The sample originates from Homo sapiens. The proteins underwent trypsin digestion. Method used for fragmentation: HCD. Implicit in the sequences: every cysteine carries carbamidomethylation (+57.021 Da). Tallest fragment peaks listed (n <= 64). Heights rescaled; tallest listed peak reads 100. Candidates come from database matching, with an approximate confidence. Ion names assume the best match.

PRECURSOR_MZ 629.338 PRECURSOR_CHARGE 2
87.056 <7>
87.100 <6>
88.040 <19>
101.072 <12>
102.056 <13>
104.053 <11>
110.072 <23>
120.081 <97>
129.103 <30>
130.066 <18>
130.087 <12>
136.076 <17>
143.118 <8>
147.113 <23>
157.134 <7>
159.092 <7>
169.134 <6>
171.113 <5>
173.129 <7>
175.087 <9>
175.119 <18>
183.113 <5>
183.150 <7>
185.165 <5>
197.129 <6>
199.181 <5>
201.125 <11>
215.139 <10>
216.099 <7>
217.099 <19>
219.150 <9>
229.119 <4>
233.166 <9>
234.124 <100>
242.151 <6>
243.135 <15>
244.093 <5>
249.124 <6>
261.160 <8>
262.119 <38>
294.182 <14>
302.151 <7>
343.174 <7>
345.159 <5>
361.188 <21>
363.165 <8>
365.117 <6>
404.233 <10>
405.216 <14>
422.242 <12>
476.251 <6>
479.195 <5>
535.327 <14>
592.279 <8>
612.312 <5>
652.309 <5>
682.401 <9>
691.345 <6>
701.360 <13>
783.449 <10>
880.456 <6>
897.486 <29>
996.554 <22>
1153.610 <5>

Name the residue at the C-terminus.
It is lysine (K).

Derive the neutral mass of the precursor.
First m/z − 1.00728, then × 2: 1256.661 Da.

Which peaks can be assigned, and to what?
147.113 (y1); 294.182 (y2); 422.242 (y3); 535.327 (y4); 682.401 (y5); 783.449 (y6); 897.486 (y7); 996.554 (y8); 262.119 (b2); 361.188 (b3); 129.103 (y1-H2O); 130.087 (y1-NH3); 404.233 (y3-H2O); 405.216 (y3-NH3); 880.456 (y7-NH3); 343.174 (b3-H2O); 87.056 (a1); 234.124 (a2); 216.099 (internal NT); 233.166 (internal FI-CO); 242.151 (internal IQ); 249.124 (internal TF); 261.160 (internal FI); 345.159 (internal NTF-H2O); 363.165 (internal NTF); 476.251 (internal NTFI); 101.072 (Imm-Q); 120.081 (Imm-F)

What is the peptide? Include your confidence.
NFVNTFIQFK 99%

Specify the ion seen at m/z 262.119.
The signal at m/z 262.119 corresponds to b2, namely the first 2 residues (NF), charge 1+.

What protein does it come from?
Testis-specific chromodomain protein Y 1 (CDY1, Q9Y6F8), residues 371 to 380 (shared; other genes: 2).